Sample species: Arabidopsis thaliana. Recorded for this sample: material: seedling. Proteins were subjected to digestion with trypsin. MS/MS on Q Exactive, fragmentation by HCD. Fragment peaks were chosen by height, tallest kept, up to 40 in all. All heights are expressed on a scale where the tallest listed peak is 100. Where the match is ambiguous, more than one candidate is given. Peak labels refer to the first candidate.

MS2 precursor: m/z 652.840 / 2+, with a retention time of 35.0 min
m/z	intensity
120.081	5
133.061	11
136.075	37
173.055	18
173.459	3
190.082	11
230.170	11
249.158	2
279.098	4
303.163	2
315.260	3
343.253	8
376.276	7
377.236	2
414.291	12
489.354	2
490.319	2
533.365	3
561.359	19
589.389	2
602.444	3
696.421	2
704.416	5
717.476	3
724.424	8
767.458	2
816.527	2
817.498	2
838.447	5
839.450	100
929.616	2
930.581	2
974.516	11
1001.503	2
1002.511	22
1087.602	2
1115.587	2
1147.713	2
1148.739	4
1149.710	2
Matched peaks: F immonium = 120.081, y1 = 133.061, Y immonium = 136.075, y2-NH3 = 173.055, y2 = 190.082, intact tag = 230.170, internal-YD = 279.098, y3 = 303.163, a1 = 315.260, b1 = 343.253, b2 = 414.291, a3 = 533.365, b3 = 561.359, b4 = 724.424, b5 = 839.450, a6 = 974.516, b6 = 1002.511, a7 = 1087.602, b7 = 1115.587
Top candidate: (+229.16)-LAFYDYIGN
Est. probability: 0.99
Monoisotopic mass: 1303.6651 Da
Bonds covered: 8 of 8
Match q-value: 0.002
From protein: Photosystem II CP47 reaction center protein (psbB, P56777)
Taxon: Arabidopsis thaliana
Termini: one end was not made by the enzyme
Residues whose order the peaks leave open: none